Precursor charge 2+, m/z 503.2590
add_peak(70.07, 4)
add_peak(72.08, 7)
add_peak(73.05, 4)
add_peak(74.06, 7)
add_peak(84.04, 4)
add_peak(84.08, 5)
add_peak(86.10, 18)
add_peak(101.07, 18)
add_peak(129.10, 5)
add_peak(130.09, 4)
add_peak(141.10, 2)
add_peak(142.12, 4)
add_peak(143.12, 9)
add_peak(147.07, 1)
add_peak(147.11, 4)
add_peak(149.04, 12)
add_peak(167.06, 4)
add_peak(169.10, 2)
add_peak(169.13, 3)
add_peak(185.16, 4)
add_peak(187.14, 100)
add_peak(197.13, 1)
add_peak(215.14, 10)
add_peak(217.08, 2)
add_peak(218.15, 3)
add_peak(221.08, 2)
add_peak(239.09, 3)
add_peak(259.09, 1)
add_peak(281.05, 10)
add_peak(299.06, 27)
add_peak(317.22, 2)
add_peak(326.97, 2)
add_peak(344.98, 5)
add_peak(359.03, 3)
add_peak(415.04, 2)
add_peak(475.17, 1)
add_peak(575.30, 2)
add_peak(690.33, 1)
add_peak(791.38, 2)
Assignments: 147.11 -> y1; 218.15 -> y2; 317.22 -> y3; 575.30 -> y5; 690.33 -> y6; 791.38 -> y7; 215.14 -> b2; 129.10 -> y1-H2O; 130.09 -> y1-NH3; 197.13 -> b2-H2O; 74.06 -> a1; 187.14 -> a2; 217.08 -> int TD; 259.09 -> int EE; 475.17 -> int TDEE; 72.08 -> Imm-V; 84.04 -> Imm-E-H2O; 84.08 -> Imm-K-NH3; 86.10 -> Imm-L/I
Top hit: TLTDEEVAK
Assignment confidence: 99%
PTMs: none
Formula: C42H72N10O18
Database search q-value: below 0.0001
Protein match: Phenylalanine--tRNA ligase beta subunit (pheT, A0A0B6B011)
Organism: Priestia megaterium
Neutral mass: 1004.503 Da
Order not fixed by the main ion series: T1-L2

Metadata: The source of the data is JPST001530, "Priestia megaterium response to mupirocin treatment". The sample was obtained from Priestia megaterium NBRC 15308 = ATCC 14581. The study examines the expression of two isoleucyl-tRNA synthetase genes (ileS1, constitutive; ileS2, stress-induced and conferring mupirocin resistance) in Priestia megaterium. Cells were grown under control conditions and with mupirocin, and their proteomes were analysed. Sample conditions: strain: NBRC 15308 (ATCC 14581). Digestion protease: trypsin. Instrument of acquisition: Q Exactive.